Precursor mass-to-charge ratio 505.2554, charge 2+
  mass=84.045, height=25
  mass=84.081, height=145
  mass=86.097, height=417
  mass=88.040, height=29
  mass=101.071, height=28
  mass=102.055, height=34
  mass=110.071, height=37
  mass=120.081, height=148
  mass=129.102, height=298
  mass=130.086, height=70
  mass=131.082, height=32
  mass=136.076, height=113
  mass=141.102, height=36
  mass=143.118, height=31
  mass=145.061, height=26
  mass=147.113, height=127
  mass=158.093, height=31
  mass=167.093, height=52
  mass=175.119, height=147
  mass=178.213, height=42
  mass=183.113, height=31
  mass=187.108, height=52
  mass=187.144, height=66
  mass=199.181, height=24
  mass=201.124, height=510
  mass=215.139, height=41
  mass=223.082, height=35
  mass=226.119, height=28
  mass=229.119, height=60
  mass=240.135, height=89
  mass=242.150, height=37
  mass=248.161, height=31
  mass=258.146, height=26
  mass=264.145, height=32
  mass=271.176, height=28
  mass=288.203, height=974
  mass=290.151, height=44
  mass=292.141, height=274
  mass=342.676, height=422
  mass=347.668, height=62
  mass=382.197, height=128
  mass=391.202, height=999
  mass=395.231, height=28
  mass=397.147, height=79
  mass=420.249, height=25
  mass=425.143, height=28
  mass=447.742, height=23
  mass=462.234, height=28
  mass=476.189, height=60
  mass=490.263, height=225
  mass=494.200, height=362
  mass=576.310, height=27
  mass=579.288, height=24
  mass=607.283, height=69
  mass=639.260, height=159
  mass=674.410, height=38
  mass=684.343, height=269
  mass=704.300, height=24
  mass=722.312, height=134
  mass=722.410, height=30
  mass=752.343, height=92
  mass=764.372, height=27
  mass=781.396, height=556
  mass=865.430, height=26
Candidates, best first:
* EKN[Deamidated]FSN[Deamidated]IR 90%
Share of listed intensity explained: 44%
Cleavages seen: 5 of 7
Measured neutral mass: 1008.496 Da
Residues whose order the peaks leave open: E1-K2, N3-F4
Peak labels:
int. KN[Deamidated]F	391.20
y2+	288.20
imm L/I	86.10
y4+	490.26
imm F	120.08
y1+	175.12
imm K-NH3	84.08
b6+	722.31
y6+	752.34
b2-H2O+	240.14
b5+	607.28
a1+	102.06
y1-NH3+	158.09
y2-NH3+	271.18
b2+	258.15
imm E-H2O	84.05
b6-H2O+	704.30

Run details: The sample was sourced from Borreliella burgdorferi. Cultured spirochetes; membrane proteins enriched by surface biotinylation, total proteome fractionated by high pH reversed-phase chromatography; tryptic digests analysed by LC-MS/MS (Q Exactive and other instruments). Recorded for this sample: run type: fraction series; strain: B31-5A4; extract: total proteome, high pH reversed-phase fractionation; fraction: fraction 1.